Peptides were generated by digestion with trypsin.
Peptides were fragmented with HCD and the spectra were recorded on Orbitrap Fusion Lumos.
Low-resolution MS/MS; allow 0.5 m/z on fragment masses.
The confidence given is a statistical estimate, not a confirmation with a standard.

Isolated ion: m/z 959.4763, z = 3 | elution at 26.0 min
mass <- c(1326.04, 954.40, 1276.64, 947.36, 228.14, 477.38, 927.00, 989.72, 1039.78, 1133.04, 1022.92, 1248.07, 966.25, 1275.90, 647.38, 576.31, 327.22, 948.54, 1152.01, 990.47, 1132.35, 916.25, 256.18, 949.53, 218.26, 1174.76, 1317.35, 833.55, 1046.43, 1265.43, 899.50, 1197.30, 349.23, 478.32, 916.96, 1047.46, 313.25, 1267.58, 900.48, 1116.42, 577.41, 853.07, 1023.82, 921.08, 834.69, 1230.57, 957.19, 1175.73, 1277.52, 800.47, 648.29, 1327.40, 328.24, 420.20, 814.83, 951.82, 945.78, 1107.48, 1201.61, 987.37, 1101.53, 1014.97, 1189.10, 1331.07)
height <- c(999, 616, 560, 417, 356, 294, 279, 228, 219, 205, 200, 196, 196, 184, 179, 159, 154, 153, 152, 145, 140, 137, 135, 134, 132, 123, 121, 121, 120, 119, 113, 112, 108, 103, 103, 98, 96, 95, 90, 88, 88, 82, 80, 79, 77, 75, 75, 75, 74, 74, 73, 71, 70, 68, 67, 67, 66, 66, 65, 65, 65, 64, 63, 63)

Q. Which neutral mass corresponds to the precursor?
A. Evaluating 3 × (m/z − 1.00728) gives 2875.407 Da.

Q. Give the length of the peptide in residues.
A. Its length is 26 residues.

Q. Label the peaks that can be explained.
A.
y9: 947.36
b2: 228.14
y5: 477.38
y18 2+: 989.72
b18 2+: 1022.92
y23 2+: 1275.90
y7: 647.38
y6: 576.31
b3: 327.22
y9 isotope: 948.54
y20 2+: 1132.35
b16 2+: 916.25
y2: 218.26
y8: 833.55
y10: 1046.43
b8: 899.50
y3: 349.23
y5 isotope: 478.32
y10 isotope: 1047.46
y8 isotope: 834.69
b7: 800.47
y7 isotope: 648.29
y4: 420.20

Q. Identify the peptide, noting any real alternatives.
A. VKVGTEWVSKGQNC(+57.02)EQVNWAVGAMAK
Conf.: secure, 99%